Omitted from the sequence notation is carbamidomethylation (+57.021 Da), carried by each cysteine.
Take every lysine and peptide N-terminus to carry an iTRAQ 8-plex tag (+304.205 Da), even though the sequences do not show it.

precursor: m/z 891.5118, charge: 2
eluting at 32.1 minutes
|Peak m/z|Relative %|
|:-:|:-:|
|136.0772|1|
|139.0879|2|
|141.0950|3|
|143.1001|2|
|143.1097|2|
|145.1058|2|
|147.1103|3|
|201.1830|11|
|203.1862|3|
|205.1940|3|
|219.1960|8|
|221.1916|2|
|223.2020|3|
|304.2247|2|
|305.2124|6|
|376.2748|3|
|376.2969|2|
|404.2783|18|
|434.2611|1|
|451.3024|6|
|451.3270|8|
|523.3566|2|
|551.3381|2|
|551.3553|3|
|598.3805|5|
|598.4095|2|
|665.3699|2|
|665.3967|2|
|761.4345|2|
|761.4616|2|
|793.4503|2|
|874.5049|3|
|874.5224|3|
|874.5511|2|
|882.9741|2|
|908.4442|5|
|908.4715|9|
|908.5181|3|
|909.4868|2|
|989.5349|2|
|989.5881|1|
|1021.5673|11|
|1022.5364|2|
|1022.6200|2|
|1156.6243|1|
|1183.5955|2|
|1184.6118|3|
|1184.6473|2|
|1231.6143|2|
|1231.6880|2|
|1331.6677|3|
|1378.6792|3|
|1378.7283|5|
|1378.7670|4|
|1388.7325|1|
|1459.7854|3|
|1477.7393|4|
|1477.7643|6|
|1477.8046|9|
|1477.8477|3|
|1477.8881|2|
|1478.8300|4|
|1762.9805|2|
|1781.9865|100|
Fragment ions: 451.3270 y1 +K; 598.3805 y2 +F; 761.4616 y3 +Y; 874.5224 y4 +L; 1378.7283 y8; 404.2783 b1 +V; 551.3553 b2 +F; 665.3967 b3 +N; 793.4503 b4 +Q; 908.4715 b5 +D; 1021.5673 b6 +L; 1184.6118 b7 +Y; 1331.6677 b8 +F; 523.3566 a2; 1156.6243 a7; 136.0772 Imm-Y; 305.2124 tag ion
Ranked matches:
- VFNQDLYFK - near certain
Formula: C71[13C]14H128N18[15N]2O21
Monoisotopic mass: 1780.9973 Da
Precursor error: +6.6 ppm
Intensity explained: 26%
Cleavages seen: 8 of 8
Neutral mass: 1781.009 Da
Order taken from the database: none

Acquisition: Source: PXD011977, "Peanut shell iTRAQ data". Biological source: Arachis hypogaea. Sample conditions: run type: fraction series; material: shell; extract: high-pH reversed-phase peptide fraction; itraq channels: mixed treatment conditions. Proteolysis: trypsin. The instrument in this experiment was TripleTOF 5600.